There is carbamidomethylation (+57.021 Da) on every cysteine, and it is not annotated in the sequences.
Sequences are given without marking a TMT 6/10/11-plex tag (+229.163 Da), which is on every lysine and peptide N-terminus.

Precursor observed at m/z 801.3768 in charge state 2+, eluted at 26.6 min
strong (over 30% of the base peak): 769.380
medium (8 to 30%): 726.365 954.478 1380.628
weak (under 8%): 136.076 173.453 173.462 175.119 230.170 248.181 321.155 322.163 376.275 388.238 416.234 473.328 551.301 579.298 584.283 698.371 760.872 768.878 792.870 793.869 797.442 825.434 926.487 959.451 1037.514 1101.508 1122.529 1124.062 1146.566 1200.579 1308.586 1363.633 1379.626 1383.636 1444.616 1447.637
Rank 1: GEYFVEM[Oxidation]YYR
Conf.: confident, 99%
PTMs: oxidation on M7; Theoretical neutral mass: 1600.7435 Da; Matched intensity: 75%; Bond coverage: 7 of 9; Taxon: Homo sapiens; Observed mass: 1600.739 Da
Peak annotations: y(1)+ (175.119); b(2)+ (416.234); b(3)+ (579.298); b(4)+ (726.365); b(5)+ (825.434); b(6)+ (954.478); b(7)+ (1101.508); y(2)-NH3+ (321.155); y(4)-CH4SO+ (584.283); y(8)-CH4SO+ (1122.529); b(7)-CH4SO+ (1037.514); b(8)-CH4SO+ (1200.579); b(9)-CH4SO+ (1363.633); a(2)+ (388.238); a(3)+ (551.301); a(4)+ (698.371); a(5)+ (797.442); a(6)+ (926.487); precursor-CH4SO++ (769.380); precursor-NH3++ (792.870); immonium Y (136.076); cleaved tag (230.170)

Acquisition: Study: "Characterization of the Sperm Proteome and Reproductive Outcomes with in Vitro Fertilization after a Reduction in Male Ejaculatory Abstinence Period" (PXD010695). The sample is from Homo sapiens. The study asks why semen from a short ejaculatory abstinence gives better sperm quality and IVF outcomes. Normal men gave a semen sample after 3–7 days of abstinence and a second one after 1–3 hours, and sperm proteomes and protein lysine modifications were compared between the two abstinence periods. Sample details: material: sperm from semen; clinical group: normal. Enzymatic digestion was performed using trypsin. For these measurements the instrument was Orbitrap Fusion and fragmentation was done by HCD.